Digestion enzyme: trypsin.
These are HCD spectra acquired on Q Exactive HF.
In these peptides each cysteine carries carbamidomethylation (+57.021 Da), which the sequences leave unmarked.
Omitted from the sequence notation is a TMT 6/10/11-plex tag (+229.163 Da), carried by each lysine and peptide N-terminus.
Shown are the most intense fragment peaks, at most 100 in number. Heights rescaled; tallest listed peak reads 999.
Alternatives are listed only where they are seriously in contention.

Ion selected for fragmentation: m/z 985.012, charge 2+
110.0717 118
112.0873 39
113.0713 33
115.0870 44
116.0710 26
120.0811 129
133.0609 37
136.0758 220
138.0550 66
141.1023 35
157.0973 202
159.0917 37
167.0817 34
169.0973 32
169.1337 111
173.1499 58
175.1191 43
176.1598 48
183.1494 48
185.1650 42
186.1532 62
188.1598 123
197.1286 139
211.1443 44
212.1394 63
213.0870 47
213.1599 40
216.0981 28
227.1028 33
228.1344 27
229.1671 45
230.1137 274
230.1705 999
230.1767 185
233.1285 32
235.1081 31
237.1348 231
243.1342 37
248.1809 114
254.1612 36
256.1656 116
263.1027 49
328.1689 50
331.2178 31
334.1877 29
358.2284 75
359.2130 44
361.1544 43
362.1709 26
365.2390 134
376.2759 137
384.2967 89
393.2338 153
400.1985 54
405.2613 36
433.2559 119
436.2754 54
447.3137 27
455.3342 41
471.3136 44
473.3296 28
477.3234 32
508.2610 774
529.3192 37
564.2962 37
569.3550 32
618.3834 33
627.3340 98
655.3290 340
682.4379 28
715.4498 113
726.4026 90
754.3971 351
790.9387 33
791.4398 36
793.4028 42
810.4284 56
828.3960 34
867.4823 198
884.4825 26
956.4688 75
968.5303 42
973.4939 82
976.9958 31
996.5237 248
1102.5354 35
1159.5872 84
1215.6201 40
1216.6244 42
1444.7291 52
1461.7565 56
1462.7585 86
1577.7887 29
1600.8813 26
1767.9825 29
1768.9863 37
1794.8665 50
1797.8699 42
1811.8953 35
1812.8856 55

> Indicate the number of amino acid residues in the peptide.
14 amino acid residues.

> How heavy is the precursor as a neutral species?
1968.009 Da, i.e. (m/z − 1.00728) × 2.

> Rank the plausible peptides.
1. YDFVLEYPRPVMPN, probability 99%

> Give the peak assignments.
230.1705 is tag ion, 508.2610 is b2, 754.3971 is b4, 655.3290 is b3, 230.1137 is y2, 996.5237 is b6, 136.0758 is Y immonium, 867.4823 is b5, 393.2338 is b1, 365.2390 is a1, 120.0811 is F immonium, 627.3340 is a3, 726.4026 is a4, 1462.7585 is y12 isotope, 1159.5872 is b7, 973.4939 is y8, 956.4688 is y8-NH3, 810.4284 is y7, 1461.7565 is y12, 1444.7291 is y12-NH3, 328.1689 is internal PVM, 213.0870 is y2-NH3, 361.1544 is y3, 968.5303 is a6, 793.4028 is y7-NH3, 1216.6244 is y10 isotope, 1215.6201 is y10, 112.0873 is R-NH3 immonium, 133.0609 is y1, 1102.5354 is y9, 362.1709 is internal DFV

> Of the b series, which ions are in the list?
b1, b2, b3, b4, b5, b6 and b7.

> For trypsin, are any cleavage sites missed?
No site was missed.

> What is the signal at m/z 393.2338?
Ion: b1. m/z: 393.2338. Corresponds to the first residue (Y), charge 1+.